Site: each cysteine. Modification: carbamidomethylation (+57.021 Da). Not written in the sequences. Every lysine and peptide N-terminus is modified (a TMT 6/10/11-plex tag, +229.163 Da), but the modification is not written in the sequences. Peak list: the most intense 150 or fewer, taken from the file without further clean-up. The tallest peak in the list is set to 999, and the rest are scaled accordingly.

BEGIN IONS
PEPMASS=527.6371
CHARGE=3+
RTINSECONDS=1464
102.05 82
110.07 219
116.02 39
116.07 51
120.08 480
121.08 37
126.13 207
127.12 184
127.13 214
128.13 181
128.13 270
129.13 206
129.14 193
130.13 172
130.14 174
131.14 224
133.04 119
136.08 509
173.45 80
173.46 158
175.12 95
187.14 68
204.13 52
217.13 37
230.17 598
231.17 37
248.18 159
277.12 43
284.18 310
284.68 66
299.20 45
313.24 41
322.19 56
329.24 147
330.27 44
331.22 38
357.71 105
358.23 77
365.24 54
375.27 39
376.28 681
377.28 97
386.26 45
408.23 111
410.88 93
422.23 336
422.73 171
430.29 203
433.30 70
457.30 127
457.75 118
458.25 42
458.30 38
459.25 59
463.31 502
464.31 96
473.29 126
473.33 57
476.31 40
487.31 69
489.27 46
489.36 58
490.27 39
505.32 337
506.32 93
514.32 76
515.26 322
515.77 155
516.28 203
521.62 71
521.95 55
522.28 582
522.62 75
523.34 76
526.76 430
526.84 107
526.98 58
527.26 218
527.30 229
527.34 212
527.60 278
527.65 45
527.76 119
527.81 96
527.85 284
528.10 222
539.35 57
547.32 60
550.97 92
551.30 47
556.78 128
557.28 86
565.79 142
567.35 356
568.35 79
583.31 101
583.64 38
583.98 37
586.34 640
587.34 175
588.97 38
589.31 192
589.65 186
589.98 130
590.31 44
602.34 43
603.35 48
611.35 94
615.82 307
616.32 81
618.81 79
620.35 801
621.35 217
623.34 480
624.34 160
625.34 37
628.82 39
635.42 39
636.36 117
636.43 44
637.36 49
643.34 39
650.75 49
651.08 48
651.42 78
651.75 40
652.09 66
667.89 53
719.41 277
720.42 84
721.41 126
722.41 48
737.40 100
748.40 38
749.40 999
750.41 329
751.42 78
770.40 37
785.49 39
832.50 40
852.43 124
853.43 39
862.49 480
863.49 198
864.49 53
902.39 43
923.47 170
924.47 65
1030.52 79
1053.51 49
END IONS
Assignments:
* 376.28 = y1 +K
* 505.32 = y2 +E
* 620.35 = y3 +N(+0.98)
* 719.41 = y4 +V
* 832.50 = y5 +L
* 358.23 = b1 +Q
* 457.30 = b2 +V
* 586.34 = b3 +E
* 749.40 = b4 +Y
* 862.49 = b5 +L
* 487.31 = y2-18
* 721.41 = a4
* 102.05 = E immonium
* 136.08 = Y immonium
* 230.17 = whole tag
* 126.13 = reporter
* 127.12 = reporter
* 127.13 = reporter
* 128.13 = reporter
* 128.13 = reporter
* 129.13 = reporter
* 129.14 = reporter
* 130.13 = reporter
* 130.14 = reporter
* 131.14 = reporter
* 231.17 = whole tag 13C
* 377.28 = y1 13C
* 458.30 = b2 13C
* 506.32 = y2 13C
* 587.34 = b3 13C
* 621.35 = y3 13C
* 720.42 = y4 13C
* 722.41 = a4 13C
* 750.41 = b4 13C
* 751.42 = b4 13C2
* 863.49 = b5 13C
* 864.49 = b5 13C2
Candidate: QVEYLVN(+0.98)EK
Confidence in the match: very strong
Molecular formula: C66[13C]8H119N13[15N]2O22
Monoisotopic mass: 1579.8863 Da
Precursor error: +2.0 ppm
Cleavages seen: 8 of 8
Source protein: Aspartate aminotransferase, cytoplasmic (GOT1, P17174)
Residues: 370-378
Measured neutral mass: 1579.889 Da
Stretches of unproven order: none

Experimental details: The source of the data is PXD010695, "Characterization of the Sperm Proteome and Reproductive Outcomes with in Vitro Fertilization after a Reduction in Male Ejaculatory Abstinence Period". The sample under study is from Homo sapiens. The sample: material: sperm from semen; clinical group: normal. Digestion protease: trypsin. Which instrument and fragmentation? Orbitrap Fusion and HCD.